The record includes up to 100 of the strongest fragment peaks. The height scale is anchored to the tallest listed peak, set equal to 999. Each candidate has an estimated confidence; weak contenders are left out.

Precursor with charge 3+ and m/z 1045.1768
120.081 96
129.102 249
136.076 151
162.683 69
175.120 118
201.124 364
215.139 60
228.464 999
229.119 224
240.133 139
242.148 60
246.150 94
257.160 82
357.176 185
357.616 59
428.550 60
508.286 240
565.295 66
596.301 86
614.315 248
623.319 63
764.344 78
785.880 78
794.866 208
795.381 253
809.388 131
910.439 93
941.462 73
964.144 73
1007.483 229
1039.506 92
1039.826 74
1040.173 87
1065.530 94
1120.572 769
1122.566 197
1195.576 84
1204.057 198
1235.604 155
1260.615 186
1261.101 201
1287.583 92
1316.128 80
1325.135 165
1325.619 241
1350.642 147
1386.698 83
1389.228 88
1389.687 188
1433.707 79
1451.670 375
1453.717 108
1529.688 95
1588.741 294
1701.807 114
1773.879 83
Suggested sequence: DLQKEIYDDLQALHTDDPLTWDYVAR (0.99)
Molecular formula: C140H209N35O47; Monoisotopic mass: 3132.5040 Da; Mass error: +1.5 ppm; Share of listed intensity explained: 57%; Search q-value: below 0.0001; Source protein: U3 small nucleolar RNA-associated protein 6 homolog (UTP6, Q9NYH9); Position in protein: 254-279; Order taken from the database: D1-L2, Y7-A12, P18-L19, Y23-A25
Ions assigned:
  136.08 immonium Y
  175.12 y1
  201.12 a2
  215.14 int. LT
  229.12 b2
  242.15 int. LQ
  257.16 int. QK
  357.18 b3
  508.29 y4
  596.30 b5-H2O
  614.32 b5
  623.32 y5
  785.88 y13-H2O^2
  794.87 y13^2
  809.39 y6
  910.44 y7
  941.46 b16-NH3^2
  1007.48 b17^2
  1039.51 precursor-NH3^3
  1120.57 y9
  1204.06 y20^2
  1235.60 y10
  1260.62 y21^2
  1316.13 y22-H2O^2
  1325.14 y22^2
  1350.64 y11
  1451.67 y12
  1588.74 y13
  1701.81 y14

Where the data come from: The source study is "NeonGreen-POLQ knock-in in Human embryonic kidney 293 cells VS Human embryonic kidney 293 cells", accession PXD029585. The sample analysed here came from Homo sapiens. The sample: strain: HEK-293T; material: nuclear extract; extract: mNeonGreen-Trap immunoprecipitation. Proteins were proteolysed with trypsin. Acquired on Orbitrap Exploris 480 with HCD.